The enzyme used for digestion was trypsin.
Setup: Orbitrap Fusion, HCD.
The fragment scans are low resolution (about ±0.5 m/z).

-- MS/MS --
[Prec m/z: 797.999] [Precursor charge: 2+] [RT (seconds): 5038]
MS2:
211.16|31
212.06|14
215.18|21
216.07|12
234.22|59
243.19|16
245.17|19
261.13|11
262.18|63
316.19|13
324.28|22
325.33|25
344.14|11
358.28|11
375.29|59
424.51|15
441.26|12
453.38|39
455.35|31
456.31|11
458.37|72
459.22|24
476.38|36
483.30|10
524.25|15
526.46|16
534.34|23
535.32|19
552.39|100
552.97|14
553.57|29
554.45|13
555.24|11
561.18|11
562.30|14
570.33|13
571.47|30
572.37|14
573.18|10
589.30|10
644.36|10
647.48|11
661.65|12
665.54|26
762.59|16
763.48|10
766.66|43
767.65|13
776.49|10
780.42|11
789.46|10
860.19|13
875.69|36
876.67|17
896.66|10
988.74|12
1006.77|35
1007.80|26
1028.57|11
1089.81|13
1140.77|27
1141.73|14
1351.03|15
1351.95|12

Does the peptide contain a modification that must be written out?
Negative.

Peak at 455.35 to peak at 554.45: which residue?
Difference 99.10, in line with valine (V) (residue mass 99.07).

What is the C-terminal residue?
Residue: leucine or isoleucine (L/I).

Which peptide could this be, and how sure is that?
NFLTLPNIKVPLIL
Certainty: 99%

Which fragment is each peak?
458.37,b4-H2O
262.18,b2
234.22,a2
375.29,b3
476.38,b4
1006.77,y9
455.35,y4
571.47,b5-H2O
1140.77,b10
665.54,y6-NH3
1007.80,y9+i
245.17,b2-NH3 or y2
1351.03,b12
1141.73,b10+i
554.45,y5
1351.95,b12+i
988.74,y9-H2O
456.31,y4+i
358.28,b3-NH3 or y3
589.30,b5
896.66,b8-NH3

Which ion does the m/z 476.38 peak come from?
The ion observed at m/z 476.38 is b4. It represents the first 4 residues (NFLT), charge 1+.

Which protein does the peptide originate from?
Ribulose bisphosphate carboxylase/oxygenase activase, chloroplastic (RCA, P10896), residues 148 to 161 (shared; other genes: 1).

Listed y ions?
y4, y5 and y9.

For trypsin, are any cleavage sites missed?
1, C-terminal to K9.